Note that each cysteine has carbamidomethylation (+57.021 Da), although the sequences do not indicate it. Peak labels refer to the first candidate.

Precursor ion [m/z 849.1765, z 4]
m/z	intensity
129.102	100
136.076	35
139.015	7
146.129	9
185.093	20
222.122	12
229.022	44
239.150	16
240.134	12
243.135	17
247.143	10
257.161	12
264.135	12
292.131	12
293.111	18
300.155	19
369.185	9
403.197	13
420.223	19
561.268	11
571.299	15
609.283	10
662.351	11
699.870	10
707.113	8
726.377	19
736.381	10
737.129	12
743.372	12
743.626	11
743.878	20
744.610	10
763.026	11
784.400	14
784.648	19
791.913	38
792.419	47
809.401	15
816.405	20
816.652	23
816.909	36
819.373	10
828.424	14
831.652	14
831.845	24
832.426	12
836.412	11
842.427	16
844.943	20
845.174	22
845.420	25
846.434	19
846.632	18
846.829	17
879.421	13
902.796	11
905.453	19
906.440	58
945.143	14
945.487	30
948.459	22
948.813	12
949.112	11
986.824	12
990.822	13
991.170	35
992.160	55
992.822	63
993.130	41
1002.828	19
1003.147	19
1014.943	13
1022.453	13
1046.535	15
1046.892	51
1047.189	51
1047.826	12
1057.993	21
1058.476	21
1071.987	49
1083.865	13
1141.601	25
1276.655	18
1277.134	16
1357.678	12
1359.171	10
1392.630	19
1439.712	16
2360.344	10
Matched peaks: 561.268 -> y4, 1141.601 -> y9, 571.299 -> y9(2+), 699.870 -> y11(2+), 1357.678 -> y23(2+), 905.453 -> y23(3+), 992.160 -> y25(3+), 257.161 -> b2, 420.223 -> b3, 791.913 -> b12(2+), 906.440 -> b15(2+), 945.143 -> b24(3+), 990.822 -> b25(3+), 243.135 -> y2-18, 239.150 -> b2-18, 240.134 -> b2-17, 403.197 -> b3-17, 1359.171 -> b23-17(2+), 136.076 -> Imm-Y, 792.419 -> b12(2+) isotope
Interpretation: KQYPYNNLYLERGGDPSKEPERVVHYEI
Reliability: probable
Explained intensity: 25%
Protein match: NADH dehydrogenase [ubiquinone] 1 beta subcomplex subunit 8, mitochondrial (NDUFB8, O95169)
Protein's organism: Homo sapiens
Neutral mass: 3392.677 Da
Residues the ladder does not order: K1-Q2, P4-Y5, N6-R12, G13-D15, P16-S17, K18-E19, P20-V24, Y26-I28

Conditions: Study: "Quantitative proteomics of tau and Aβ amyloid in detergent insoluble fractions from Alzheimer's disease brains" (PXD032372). The sample is from Homo sapiens. The sample: material: frontal cortex; clinical group: Alzheimer's disease. Enzymatic digestion was performed using Lys-N. Instrument = Orbitrap Eclipse; fragmentation = HCD.